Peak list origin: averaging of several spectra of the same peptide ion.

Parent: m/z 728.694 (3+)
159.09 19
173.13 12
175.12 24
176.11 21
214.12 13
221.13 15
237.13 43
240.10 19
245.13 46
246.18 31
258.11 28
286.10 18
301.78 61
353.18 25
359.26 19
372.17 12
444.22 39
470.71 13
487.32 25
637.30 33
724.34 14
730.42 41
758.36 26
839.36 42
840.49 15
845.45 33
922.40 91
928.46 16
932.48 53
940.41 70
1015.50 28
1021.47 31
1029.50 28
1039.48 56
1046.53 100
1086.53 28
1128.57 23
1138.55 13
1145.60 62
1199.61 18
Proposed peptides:
#1 VHNGGTASDTVVNSDGWQIVK - confident
PTMs: none
Calculated monoisotopic mass: 2183.0607 Da
Matched intensity: 66%
Order not fixed by the main ion series: V1-H2, N3-A7, G16-W17, V20-K21
Peak identities:
- 1046.53: y9
- 922.40: b10-H2O
- 940.41: b10
- 1145.60: y10
- 1039.48: b11
- 932.48: y8
- 237.13: b2
- 839.36: b9
- 730.42: y6
- 637.30: b7
- 845.45: y7
- 246.18: y2
- 1021.47: b11-H2O
- 1029.50: y9-NH3
- 487.32: y4
- 1128.57: y10-NH3
- 159.09: W immonium
- 359.26: y3
- 724.34: b8
- 1138.55: b12
- 470.71: b10++
- 214.12: int VN
- 372.17: int GWQ

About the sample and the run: Organism: Escherichia coli. The technique used to fragment the peptides was HCD.